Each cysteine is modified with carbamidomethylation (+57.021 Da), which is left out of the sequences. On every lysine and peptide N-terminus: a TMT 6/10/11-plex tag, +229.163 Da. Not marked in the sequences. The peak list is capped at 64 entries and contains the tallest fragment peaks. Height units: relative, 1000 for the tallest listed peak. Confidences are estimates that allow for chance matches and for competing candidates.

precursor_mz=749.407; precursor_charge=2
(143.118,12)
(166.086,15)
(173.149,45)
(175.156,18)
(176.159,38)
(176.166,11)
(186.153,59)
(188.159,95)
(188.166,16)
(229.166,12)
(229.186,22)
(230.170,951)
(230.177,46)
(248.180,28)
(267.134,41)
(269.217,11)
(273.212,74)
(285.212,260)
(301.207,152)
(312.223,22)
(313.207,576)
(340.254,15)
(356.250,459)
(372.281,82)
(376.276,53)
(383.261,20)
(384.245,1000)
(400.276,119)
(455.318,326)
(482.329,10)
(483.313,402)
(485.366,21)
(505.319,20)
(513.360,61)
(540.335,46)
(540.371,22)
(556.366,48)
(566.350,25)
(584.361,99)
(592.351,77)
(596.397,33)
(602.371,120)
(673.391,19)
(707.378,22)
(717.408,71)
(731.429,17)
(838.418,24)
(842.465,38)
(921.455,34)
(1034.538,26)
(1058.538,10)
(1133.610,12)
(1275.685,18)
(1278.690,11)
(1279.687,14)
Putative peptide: AVLM(+15.99)MDSEK, 85% or another sequence or form, 15%
Modifications: oxidation on M4; Formula: C58[13C]8H114N12[15N]2O20S2
Matched peaks: 230.17 is cleaved tag; 301.21 is b1; 400.28 is b2; 372.28 is a2; 592.35 is y3; 273.21 is a1; 717.41 is precursor-64^2; 513.36 is b3; 376.28 is y1; 842.47 is b6-64; 921.46 is y6-64; 596.40 is b4-64; 1034.54 is y7-64; 838.42 is y5; 707.38 is y4; 485.37 is a3; 505.32 is y2; 1133.61 is y8-64; 1058.54 is b8-64

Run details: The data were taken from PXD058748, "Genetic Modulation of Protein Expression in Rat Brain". The biological material was derived from Rattus norvegicus. Conditions of this sample: material: whole brain. The digestion used trypsin. Fragmentation by HCD; spectra measured on Orbitrap Fusion.